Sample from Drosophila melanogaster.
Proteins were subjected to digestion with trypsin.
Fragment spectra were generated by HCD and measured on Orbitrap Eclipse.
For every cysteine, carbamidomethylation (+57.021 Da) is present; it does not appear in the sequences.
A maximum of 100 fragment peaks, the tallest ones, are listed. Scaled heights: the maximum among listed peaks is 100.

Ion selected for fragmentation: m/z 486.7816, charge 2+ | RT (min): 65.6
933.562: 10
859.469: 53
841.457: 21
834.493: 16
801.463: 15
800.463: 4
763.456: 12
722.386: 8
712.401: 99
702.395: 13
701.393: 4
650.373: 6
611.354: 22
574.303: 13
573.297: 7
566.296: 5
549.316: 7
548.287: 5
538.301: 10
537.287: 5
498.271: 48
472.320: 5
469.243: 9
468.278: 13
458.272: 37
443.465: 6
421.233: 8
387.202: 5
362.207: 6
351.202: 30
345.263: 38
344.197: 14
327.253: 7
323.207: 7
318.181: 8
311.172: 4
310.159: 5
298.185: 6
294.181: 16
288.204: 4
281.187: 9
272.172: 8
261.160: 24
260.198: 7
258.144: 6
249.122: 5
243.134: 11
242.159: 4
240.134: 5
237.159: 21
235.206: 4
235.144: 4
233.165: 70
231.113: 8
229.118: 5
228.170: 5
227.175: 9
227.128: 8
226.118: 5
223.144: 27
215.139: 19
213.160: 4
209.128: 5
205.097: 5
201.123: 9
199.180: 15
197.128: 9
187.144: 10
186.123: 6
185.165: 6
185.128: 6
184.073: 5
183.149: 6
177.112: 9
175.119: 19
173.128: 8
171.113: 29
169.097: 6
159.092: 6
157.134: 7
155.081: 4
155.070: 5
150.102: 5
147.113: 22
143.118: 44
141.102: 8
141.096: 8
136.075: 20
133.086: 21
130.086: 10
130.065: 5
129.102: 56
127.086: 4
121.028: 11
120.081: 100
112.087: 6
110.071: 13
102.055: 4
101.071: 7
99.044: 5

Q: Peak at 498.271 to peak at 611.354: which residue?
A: That is a gap of 113.083, so it matches leucine or isoleucine (L/I) (residue mass 113.084).

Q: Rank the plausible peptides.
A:
#1 IFTLFGFK, 99%

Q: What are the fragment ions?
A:
120.081	immonium F
129.102	y1-18
130.086	y1-17
147.113	y1
233.165	a2
261.160	b2
294.181	y2
318.181	internal LFG
344.197	b3-18
351.202	y3
362.207	b3
421.233	y7-18^2+
498.271	y4
611.354	y5
712.401	y6
841.457	y7-18
859.469	y7